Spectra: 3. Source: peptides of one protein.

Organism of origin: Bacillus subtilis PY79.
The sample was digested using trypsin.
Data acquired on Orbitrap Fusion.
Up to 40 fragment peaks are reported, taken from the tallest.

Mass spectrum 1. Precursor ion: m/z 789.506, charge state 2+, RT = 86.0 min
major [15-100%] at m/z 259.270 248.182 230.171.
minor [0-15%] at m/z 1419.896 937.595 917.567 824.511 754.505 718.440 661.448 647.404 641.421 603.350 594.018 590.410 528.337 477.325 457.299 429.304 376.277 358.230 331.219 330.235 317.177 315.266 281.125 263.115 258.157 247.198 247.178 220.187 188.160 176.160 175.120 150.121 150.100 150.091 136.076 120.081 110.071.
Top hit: (tmt)-QVAILYALTK(tmt) (99%)
Marked peaks:
tag ion: 230.171
b3: 528.337
y1: 376.277
b1: 358.230
b5: 754.505
b4: 641.421
b2: 457.299
y6: 937.595
y5: 824.511
a1: 330.235
y4: 661.448
y2: 477.325
y3: 590.410
b6: 917.567
imm. Y: 136.076
a2: 429.304

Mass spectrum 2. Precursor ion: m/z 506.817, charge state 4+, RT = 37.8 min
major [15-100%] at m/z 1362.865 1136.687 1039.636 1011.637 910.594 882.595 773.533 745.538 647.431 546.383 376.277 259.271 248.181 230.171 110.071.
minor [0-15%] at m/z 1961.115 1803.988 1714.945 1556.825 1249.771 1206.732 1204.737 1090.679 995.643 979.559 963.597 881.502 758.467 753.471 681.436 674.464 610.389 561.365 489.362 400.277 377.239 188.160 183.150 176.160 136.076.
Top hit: (tmt)-K(tmt)SVHEPLQTGIK(tmt) (99%)
Marked peaks:
b5: 1039.636
b6: 1136.687
b4: 910.594
tag ion: 230.171
b3: 773.533
y1: 376.277
a4: 882.595
a5: 1011.637
a3: 745.538
y3: 546.383
imm. H: 110.071
y4: 647.431
b2: 674.464
y2: 489.362
b7: 1249.771
y5-NH3: 758.467

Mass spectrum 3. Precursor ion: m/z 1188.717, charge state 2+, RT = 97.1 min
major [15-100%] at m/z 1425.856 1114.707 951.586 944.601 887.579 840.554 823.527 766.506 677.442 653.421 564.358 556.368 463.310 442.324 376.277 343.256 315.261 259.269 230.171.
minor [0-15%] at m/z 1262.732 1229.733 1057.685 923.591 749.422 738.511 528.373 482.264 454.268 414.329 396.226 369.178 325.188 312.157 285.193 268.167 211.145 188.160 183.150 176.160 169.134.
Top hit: (tmt)-IVNPLGQPVDGLGPILTSK(tmt) (99%)
Marked peaks:
b3: 556.368
tag ion: 230.171
b1: 343.256
b2: 442.324
a1: 315.261
y7: 944.601
b7: 951.586
y4: 677.442
y3: 564.358
y9: 1114.707
y2: 463.310
y6: 887.579
b6: 823.527
b5: 766.506
y1: 376.277
y12: 1425.856
b4: 653.421
a3: 528.373
a5: 738.511
a7: 923.591
PLGQ internal: 396.226
PL-CO internal: 183.150
a2: 414.329
PLG internal: 268.167
y10: 1229.733
PVDG internal: 369.178
PVD internal: 312.157
PL internal: 211.145
y8: 1057.685
b10: 1262.732
PVDGL internal: 482.264
NPL internal: 325.188

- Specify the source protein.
  ATP synthase subunit alpha (atpA, P37808).

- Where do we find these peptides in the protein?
  IVNPLGQPVDGLGPILTSK (107-125), KSVHEPLQTGIK (140-151), QVAILYALTK (433-442).

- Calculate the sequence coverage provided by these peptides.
  Coverage = 41/502 residues = 8%.